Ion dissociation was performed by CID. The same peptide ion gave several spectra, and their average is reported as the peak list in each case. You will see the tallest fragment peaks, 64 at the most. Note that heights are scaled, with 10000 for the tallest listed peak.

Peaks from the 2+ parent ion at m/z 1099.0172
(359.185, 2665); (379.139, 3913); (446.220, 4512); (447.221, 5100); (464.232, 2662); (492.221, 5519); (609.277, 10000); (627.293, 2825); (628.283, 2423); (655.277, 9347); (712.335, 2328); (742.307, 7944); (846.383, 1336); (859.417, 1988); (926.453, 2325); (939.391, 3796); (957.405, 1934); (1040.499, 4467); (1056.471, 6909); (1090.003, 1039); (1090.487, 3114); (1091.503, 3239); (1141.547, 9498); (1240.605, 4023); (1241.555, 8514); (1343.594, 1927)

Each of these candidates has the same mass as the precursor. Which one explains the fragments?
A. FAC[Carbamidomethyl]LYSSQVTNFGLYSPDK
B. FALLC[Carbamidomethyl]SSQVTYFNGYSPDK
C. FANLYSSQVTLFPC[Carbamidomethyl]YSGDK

Selected: A, FAC[Carbamidomethyl]LYSSQVTNFGLYSPDK. Matched ions (b and y): 13 for A, 4 for B and 0 for C.

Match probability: 99%
Ion assignments: y3 at 359.185, y4 at 446.220, y5 at 609.277, y8 at 926.453, y9 at 1040.499, y10 at 1141.547, y11 at 1240.605, b3 at 379.139, b4 at 492.221, b5 at 655.277, b6 at 742.307, b8 at 957.405, b9 at 1056.471, b8-H2O at 939.391, a4 at 464.232, a5 at 627.293, prec-H2O(2+) at 1090.003, prec-NH3(2+) at 1090.487